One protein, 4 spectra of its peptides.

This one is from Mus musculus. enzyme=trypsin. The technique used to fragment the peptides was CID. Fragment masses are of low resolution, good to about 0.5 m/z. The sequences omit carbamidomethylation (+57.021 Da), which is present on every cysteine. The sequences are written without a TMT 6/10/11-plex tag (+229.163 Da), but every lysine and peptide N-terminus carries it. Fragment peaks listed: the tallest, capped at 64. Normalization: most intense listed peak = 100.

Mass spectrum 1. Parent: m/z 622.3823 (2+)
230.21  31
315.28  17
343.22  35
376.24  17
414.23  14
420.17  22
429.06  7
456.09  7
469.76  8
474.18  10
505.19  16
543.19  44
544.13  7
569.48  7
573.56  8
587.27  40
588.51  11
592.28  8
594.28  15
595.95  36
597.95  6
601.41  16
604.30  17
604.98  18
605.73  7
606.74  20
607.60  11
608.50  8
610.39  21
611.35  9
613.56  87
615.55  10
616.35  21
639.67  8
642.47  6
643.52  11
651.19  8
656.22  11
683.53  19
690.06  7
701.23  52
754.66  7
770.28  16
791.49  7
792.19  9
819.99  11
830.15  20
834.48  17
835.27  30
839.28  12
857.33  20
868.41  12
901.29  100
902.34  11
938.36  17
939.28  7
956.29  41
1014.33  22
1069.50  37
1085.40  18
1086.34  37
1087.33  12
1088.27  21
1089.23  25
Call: IAELNSVIR
Certainty: 99%
Other candidates: n/a
Fragment annotation:
343.22 → b_1
414.23 → b_2
456.09 → y_4-H2O
474.18 → y_4
543.19 → b_3
544.13 → b_3 isotope
613.56 → precursor-H2O 2+
656.22 → b_4
701.23 → y_6
770.28 → b_5
839.28 → b_6-H2O
857.33 → b_6
901.29 → y_8
902.34 → y_8 isotope
938.36 → b_7-H2O
956.29 → b_7
1069.50 → b_8

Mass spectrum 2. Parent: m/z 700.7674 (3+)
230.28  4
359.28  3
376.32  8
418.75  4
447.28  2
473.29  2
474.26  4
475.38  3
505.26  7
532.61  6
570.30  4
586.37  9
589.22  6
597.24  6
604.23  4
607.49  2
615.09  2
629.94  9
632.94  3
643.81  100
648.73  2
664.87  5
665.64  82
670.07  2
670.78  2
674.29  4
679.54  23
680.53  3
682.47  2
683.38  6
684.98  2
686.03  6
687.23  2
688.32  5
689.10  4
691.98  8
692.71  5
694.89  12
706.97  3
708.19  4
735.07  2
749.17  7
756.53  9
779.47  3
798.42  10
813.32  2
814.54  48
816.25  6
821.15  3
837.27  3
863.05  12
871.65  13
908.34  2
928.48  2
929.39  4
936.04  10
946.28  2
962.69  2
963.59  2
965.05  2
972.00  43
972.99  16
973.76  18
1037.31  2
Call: ETEVQLKPLVEK
Certainty: 99%
Other candidates: n/a
Fragment annotation:
376.32 → y_1
505.26 → y_2
586.37 → y_6 2+ or y_3-H2O
589.22 → b_3
604.23 → y_3
643.81 → b_7 2+
688.32 → b_4
694.89 → precursor-H2O 3+
706.97 → y_8 2+
756.53 → y_9 2+
798.42 → b_10 2+ or b_5-H2O
814.54 → y_5
816.25 → b_5
821.15 → y_10 2+
863.05 → b_11 2+
871.65 → y_11 2+
929.39 → b_6

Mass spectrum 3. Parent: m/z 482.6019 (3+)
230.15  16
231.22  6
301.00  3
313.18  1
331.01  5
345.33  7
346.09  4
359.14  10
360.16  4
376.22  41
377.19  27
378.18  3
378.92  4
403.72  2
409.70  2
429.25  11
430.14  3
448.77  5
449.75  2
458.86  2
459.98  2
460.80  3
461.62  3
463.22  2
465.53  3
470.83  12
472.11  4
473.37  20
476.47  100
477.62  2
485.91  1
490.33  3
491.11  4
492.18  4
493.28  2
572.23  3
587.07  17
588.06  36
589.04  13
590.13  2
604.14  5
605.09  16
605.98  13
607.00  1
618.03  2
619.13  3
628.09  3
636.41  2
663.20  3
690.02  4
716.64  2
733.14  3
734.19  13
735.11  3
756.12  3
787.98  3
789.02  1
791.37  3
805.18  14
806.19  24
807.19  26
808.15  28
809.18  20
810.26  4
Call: ELGVQTGQTQR
Certainty: 95%
Other candidates: n/a
Fragment annotation:
359.14 → b_1
409.70 → y_7 2+
429.25 → b_6 2+
476.47 → precursor-H2O 3+

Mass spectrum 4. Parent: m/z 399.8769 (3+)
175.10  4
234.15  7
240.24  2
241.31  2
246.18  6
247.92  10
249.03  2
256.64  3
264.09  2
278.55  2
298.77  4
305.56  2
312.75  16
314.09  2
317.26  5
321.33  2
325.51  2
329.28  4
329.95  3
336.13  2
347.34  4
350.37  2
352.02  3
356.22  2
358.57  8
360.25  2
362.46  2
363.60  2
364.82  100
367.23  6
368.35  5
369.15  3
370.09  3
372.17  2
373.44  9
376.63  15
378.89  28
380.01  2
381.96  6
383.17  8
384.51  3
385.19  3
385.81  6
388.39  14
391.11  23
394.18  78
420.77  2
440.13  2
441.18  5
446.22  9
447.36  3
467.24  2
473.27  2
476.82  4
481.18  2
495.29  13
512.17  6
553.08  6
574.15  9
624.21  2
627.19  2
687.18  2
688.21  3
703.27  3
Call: QHEQEAAR
Certainty: 99%
Other candidates: n/a
Fragment annotation:
175.10 → y_1
246.18 → y_2
312.75 → b_3 2+
317.26 → y_3
376.63 → b_4 2+
394.18 → precursor-H2O 3+
441.18 → b_5 2+
446.22 → y_4
447.36 → y_4 isotope
476.82 → b_6 2+
495.29 → b_2
703.27 → y_6

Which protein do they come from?
Janus kinase and microtubule-interacting protein 1 (Jakmip1, Q8BVL9).

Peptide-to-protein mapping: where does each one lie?
QHEQEAAR (94-101), ELGVQTGQTQR (225-235), IAELNSVIR (294-302), ETEVQLKPLVEK (324-335).

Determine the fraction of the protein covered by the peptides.
Of 626 residues, they cover 40 (6%).